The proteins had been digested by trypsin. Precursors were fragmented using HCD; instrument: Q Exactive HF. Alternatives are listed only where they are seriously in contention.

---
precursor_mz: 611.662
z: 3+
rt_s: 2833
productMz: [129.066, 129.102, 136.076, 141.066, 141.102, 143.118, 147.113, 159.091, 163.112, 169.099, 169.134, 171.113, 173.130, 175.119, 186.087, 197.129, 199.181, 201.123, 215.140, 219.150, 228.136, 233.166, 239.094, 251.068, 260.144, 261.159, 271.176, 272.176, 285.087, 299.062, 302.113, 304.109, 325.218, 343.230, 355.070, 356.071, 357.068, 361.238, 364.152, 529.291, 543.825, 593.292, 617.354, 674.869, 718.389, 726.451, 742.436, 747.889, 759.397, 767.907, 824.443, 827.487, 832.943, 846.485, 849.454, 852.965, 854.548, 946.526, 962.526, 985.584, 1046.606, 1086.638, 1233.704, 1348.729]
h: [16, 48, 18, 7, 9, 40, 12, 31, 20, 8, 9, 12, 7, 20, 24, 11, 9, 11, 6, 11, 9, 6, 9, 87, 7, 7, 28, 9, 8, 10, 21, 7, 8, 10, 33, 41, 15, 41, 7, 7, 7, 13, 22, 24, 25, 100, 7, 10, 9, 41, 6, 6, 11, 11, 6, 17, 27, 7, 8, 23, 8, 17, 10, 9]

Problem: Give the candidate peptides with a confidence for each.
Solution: GAGLWDFTMKPVELLR [0.99]

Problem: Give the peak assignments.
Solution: 175.12: y1, 726.45: y6, 854.55: y7, 985.58: y8, 1086.64: y9, 543.83: y9^2, 1233.70: y10, 617.35: y10^2, 1348.73: y11, 674.87: y11^2, 767.91: y12^2, 824.44: y13^2, 852.97: y14^2, 129.07: b2, 186.09: b3, 271.18: y2-17, 759.40: y12-17^2, 364.15: internal DFT, 159.09: W immonium

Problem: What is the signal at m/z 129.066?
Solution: That peak, m/z 129.066, is b2: the first 2 residues (GA), charge 1+.

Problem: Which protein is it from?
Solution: Hemicentin-1 (pdam_00003192, A0A3M6UB96, Pocillopora damicornis), residues 551 to 566; number of other genes with the same peptide: 1.